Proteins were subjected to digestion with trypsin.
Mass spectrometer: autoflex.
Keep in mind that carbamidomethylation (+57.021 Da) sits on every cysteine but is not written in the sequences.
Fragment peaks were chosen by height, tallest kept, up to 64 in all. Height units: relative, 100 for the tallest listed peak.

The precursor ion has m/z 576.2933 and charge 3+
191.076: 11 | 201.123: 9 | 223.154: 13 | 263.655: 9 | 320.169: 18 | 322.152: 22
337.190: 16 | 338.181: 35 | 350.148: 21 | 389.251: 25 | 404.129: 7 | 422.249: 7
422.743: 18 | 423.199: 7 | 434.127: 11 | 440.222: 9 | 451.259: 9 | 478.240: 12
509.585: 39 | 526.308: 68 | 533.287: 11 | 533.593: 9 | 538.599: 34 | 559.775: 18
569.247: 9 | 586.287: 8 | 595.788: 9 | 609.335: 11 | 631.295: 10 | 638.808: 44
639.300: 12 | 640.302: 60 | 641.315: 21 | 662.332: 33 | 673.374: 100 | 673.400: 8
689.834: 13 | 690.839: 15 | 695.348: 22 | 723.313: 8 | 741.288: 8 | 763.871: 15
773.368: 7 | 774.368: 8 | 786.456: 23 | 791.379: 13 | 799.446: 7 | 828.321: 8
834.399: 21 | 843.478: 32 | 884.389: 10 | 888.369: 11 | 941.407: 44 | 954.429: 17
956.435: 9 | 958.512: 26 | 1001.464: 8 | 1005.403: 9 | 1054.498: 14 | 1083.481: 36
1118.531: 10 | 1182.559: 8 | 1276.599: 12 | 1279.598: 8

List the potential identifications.
LSHISACDGIFHLTR 0.99

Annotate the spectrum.
y5 673.37
y4 526.31
y11^2 638.81
b9 941.41
y13^3 509.59
b3 338.18
y14^3 538.60
y7 843.48
y8 958.51
y3 389.25
y6 786.46
y12^2 695.35
b3-H2O 320.17
y9^2 559.78
y5^2 337.19
y13^2 763.87
b10 1054.50
y11 1276.60
b6 609.34
b8 884.39
y9 1118.53
y4^2 263.66
b2 201.12
b4 451.26
y10-H2O^2 586.29
y7^2 422.25